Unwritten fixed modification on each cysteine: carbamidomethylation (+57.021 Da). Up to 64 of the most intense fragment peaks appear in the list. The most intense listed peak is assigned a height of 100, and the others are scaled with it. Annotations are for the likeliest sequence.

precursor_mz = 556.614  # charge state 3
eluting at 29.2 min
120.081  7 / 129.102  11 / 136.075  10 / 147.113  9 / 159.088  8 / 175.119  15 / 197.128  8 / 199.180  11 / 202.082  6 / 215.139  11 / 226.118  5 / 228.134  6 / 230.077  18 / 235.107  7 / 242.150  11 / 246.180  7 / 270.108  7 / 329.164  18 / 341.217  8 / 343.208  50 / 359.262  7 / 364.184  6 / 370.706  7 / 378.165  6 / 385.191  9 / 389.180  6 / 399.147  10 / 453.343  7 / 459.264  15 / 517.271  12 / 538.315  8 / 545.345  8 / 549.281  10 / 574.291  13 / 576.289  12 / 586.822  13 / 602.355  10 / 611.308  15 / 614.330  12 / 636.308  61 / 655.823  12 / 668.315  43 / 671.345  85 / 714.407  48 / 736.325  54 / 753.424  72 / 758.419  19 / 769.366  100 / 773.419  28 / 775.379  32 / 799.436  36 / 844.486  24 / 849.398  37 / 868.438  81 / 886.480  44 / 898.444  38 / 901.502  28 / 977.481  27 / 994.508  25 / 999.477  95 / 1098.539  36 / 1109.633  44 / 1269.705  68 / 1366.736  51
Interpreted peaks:
175.119  y1 +R
611.308  y6
668.315  y7 +G
769.366  y8 +T
385.191  y8^2
868.438  y9 +V
999.477  y10 +M
1098.539  y11 +V
230.077  b2 +ND
202.082  a2
228.134  int(VGA)
242.150  int(GAL)
341.217  int(VGAL)
Best candidate: NDVGALVMVTGGHNAGR
Estimated confidence: 0.99
Also possible: nothing close
Molecular formula: C68H114N24O23S; Calculated mass: 1666.8209 Da; Intensity explained: 28%; Source protein: 40S ribosomal protein S4 (CHLRE_06g308250v5, A8IMP6); Position in protein: 175-191; Taxon: Chlamydomonas reinhardtii; Observed mass: 1666.820 Da; Order not fixed by the main ion series: N1-D2, V3-L6, G12-G16

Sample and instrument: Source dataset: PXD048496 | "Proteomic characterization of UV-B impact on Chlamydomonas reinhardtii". The material is from Chlamydomonas reinhardtii. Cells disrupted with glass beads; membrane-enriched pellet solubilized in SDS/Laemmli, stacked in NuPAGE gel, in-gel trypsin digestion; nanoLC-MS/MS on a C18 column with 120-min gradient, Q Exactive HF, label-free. Sample details: material: cells, membrane-enriched pellet; treatment: UV-B; time: 16 h; medium: High Salt Medium. Enzymatic digestion was performed using trypsin. Measurements were performed with Q Exactive HF as the instrument.